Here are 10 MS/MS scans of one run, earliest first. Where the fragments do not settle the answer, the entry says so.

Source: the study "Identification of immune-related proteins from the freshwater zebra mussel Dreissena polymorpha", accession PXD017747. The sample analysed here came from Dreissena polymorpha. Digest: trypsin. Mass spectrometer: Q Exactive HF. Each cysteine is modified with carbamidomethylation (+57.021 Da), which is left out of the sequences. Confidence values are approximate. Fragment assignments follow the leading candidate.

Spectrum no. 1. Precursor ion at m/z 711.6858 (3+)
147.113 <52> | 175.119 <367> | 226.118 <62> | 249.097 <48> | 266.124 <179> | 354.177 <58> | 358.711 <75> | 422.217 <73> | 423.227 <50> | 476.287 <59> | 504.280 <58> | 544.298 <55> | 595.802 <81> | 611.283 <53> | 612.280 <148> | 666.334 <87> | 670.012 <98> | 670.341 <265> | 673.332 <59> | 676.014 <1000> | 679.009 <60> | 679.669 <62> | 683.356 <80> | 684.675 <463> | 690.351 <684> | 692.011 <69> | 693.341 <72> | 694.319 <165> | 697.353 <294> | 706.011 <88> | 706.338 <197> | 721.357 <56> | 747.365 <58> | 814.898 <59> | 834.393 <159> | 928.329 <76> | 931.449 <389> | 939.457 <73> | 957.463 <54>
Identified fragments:
931.449 y9
175.119 y1
834.393 y8
476.287 b4
354.177 int(PQQ)
747.365 y7
504.280 y4
721.357 b14++
Likeliest peptide: KYLAPQQGGEQPSGADTVER as its M+2 isotope (very likely)
Mods: none
Molecular formula: C90H143N27O33
Theoretical neutral mass: 2130.0342 Da
Matched intensity: 20%

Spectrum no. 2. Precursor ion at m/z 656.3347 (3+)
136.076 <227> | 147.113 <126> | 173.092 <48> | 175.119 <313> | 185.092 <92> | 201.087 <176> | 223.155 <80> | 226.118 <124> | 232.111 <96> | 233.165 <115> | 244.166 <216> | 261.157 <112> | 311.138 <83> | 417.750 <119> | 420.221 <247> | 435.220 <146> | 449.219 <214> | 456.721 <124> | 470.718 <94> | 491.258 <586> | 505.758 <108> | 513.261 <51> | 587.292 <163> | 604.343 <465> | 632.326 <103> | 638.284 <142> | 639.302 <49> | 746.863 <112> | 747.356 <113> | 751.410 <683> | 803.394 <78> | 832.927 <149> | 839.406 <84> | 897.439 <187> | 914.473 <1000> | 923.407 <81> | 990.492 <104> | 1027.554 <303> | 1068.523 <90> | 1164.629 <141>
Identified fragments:
914.473 y8
751.410 y7
491.258 y5
604.343 y6
175.119 y1
1027.554 y9
420.221 y4
136.076 imm(Y)
897.439 y8-NH3
832.927 y14++
470.718 b7++
311.138 int(YF)
923.407 b7-NH3
Likeliest peptide: MK(carb)DKQEHIYFIAGTSR (likely); or (carb)-MKDKQEHIYFIAGTSR (long shot)
Localization is not certain.

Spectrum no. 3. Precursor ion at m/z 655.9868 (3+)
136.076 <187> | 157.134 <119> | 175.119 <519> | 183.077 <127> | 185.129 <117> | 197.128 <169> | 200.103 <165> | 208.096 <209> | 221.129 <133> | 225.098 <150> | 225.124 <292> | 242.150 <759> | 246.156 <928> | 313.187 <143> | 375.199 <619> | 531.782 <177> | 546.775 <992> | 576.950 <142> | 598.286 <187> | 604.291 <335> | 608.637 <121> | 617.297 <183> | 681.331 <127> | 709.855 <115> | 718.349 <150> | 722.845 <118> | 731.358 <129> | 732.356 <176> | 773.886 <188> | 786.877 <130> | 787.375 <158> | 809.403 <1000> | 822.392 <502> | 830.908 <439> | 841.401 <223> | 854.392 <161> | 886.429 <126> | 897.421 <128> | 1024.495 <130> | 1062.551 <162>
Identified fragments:
546.775 y9++
246.156 y2
242.150 b2
375.199 y3
175.119 y1
604.291 y10++
225.124 b2-NH3
732.356 y6
200.103 int(QA)
854.392 y14-NH3++
787.375 b13-H2O++
313.187 b3
681.331 y11-NH3++
Likeliest peptide: LQAQM(ox)K(carb)DFGRELDEAR (very likely)
Mods: oxidation on M5 and carbamylation on K6
Molecular formula: C81H132N26O29S
Theoretical neutral mass: 1964.9374 Da
Matched intensity: 49%

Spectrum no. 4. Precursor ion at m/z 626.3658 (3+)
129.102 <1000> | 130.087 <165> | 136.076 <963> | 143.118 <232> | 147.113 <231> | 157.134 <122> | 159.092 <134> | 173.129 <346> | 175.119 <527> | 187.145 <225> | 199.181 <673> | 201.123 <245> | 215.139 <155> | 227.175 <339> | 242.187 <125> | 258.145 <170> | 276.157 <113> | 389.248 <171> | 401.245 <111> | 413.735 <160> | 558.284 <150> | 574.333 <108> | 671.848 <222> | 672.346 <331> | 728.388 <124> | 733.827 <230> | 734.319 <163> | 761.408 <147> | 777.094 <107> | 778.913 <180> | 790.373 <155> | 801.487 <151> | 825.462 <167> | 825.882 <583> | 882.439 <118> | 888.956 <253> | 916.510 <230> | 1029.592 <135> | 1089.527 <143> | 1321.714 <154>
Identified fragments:
129.102 y1-H2O
136.076 imm(Y)
199.181 a2
227.175 b2
147.113 y1
916.510 y8
258.145 y2-H2O
825.462 y14++
130.087 y1-NH3
1321.714 y11
801.487 y7
761.408 y13++
1029.592 y9
276.157 y2
401.245 y7++
Likeliest peptide: ILKTVYELDGNKLLEK as its M+1 isotope (near certain)
Mods: none
Molecular formula: C86H146N20O26
Theoretical neutral mass: 1875.0717 Da
Matched intensity: 47%

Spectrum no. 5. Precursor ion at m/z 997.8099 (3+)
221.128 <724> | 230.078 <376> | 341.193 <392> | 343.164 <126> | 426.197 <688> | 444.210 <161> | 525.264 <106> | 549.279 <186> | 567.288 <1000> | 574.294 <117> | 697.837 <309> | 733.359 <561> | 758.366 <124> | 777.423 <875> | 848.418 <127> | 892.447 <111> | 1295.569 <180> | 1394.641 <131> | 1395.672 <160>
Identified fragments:
567.288 y5
777.423 y7
221.128 a2
733.359 b14++
341.193 y3
230.078 int(ND)
697.837 b13++
549.279 y5-H2O
1295.569 y11
1394.641 y12
848.418 b16++
343.164 int(GDGI)
574.294 int(PLPEH)
892.447 y8
Likeliest peptide: TFGDGIIHTSHIDAMVECNDPLPEHGK as its M+1 isotope (very likely)
Mods: only the fixed ones
Molecular formula: C128H196N36O43S2
Theoretical neutral mass: 2989.3698 Da
Matched intensity: 81%

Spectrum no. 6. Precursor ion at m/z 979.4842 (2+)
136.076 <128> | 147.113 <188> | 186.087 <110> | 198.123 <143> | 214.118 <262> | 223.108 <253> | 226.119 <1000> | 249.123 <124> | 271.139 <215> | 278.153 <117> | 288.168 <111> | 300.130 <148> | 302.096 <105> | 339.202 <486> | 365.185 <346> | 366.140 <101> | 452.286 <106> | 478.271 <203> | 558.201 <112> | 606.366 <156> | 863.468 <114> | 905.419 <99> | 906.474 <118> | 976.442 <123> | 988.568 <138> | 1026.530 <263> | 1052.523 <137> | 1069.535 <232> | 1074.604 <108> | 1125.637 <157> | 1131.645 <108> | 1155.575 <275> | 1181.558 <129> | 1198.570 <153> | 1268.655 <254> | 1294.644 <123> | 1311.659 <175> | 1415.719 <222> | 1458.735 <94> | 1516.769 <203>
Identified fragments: no ion series assigned
Likeliest peptide: none found

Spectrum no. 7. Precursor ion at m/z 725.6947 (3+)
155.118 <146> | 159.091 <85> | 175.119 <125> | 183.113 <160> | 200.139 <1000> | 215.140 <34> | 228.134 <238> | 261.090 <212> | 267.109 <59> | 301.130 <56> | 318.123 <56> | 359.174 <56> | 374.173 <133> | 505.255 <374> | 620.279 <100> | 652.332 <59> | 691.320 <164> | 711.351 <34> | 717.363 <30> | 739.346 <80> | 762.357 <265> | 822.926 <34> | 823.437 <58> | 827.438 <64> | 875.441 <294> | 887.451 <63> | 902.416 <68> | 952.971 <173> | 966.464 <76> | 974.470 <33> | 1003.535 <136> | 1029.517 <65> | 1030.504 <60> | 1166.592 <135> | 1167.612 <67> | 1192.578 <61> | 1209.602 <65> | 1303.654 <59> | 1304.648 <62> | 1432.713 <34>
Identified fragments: no ion series assigned
Likeliest peptide: unidentified

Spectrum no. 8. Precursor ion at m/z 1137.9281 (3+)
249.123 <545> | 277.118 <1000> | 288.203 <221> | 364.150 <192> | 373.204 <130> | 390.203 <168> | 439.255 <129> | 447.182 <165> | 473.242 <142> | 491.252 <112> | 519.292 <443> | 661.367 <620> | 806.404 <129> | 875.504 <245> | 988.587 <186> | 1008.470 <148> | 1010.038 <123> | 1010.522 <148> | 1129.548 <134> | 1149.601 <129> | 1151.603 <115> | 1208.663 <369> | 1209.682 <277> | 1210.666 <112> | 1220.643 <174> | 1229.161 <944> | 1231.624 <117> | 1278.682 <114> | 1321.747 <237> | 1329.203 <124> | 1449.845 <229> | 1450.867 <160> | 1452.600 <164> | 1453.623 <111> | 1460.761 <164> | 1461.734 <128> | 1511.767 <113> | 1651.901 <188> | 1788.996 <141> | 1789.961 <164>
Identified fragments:
277.118 b2
1229.161 y21++
661.367 y5
249.123 a2
1208.663 y10
875.504 y7
1321.747 y11
1449.845 y12
288.203 y2
364.150 int(TFD)
1651.901 y14
988.587 y8
1220.643 y21-NH3++
390.203 b3
473.242 b4-H2O
1788.996 y15
439.255 int(PILD)
1329.203 y23++
1010.038 y17++
1278.682 y22++
491.252 b4
Likeliest peptide: FEITFDTVPILDTEHSDKLGYITLPFEIR as its M+2 isotope (near certain)
Mods: none
Molecular formula: C159H241N35O48
Theoretical neutral mass: 3408.7493 Da
Matched intensity: 67%

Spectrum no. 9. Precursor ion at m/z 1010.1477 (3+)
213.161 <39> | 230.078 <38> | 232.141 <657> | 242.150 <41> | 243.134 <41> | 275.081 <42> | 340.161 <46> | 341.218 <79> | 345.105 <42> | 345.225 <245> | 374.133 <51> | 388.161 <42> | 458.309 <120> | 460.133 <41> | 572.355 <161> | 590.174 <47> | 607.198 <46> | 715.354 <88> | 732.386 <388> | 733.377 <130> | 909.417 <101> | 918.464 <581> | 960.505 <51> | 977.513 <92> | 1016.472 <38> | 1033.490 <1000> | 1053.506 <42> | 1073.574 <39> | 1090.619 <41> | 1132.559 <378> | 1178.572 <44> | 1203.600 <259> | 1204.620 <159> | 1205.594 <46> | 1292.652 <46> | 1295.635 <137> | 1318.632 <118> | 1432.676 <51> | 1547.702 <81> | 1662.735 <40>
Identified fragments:
1033.490 y8
232.141 y2
918.464 y7
732.386 y6
1132.559 y9
1203.600 y10
345.225 y3
572.355 y5
458.309 y4
1318.632 y11
977.513 b9
715.354 y6-NH3
1547.702 y13
341.218 b3
1432.676 y12
960.505 b9-NH3
345.105 int(DDN)
275.081 int(CN)
1090.619 b10
243.134 int(IE)
242.150 int(IQ)
460.133 int(DDND)
1662.735 y14
1073.574 b10-NH3
213.161 b2
230.078 int(DN)
1016.472 y8-NH3
Likeliest peptide: VIQGK(carb)GFGFIEFDDNDAVDWCNLIGR (very likely)
Mods: carbamylation on K5
Molecular formula: C135H198N36O42S
Theoretical neutral mass: 3027.4185 Da
Matched intensity: 84%

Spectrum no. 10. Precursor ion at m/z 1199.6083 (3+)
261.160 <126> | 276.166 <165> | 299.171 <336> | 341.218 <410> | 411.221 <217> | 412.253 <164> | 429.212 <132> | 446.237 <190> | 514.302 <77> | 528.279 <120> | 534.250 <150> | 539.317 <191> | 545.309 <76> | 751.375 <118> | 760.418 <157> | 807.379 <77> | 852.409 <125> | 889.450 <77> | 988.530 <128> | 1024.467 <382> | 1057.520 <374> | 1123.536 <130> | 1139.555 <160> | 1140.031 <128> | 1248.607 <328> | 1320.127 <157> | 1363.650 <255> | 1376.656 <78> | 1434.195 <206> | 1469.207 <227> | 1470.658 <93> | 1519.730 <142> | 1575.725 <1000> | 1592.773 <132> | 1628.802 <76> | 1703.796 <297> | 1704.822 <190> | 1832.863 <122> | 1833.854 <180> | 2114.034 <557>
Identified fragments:
1575.725 y13
2114.034 y18
341.218 b3
1057.520 y18++
299.171 int(NLA)
1248.607 y10
1703.796 y14
1363.650 y11
1469.207 y25++
411.221 int(PALE)
539.317 int(PALEK)
446.237 int(NLAF)
1833.854 y15 isotope
276.166 y2
412.253 b4
1320.127 y22++
760.418 y6
534.250 y4
988.530 y8
261.160 int(LF)
852.409 y14++
1832.863 y15
1376.656 y23++
889.450 y7
Likeliest peptide: LNLAFVANLFNTYPALEKPDDMEVELIEETR as its M+2 isotope (very likely); or LNLAFVAN(deam)LFNTYPALEKPDDMEVELIEETR as its M+1 isotope (long shot)
Deamidation and a 13C precursor both add about 1 Da.
Mods: none
Molecular formula: C162H252N38O52S
Theoretical neutral mass: 3593.7964 Da
Matched intensity: 73%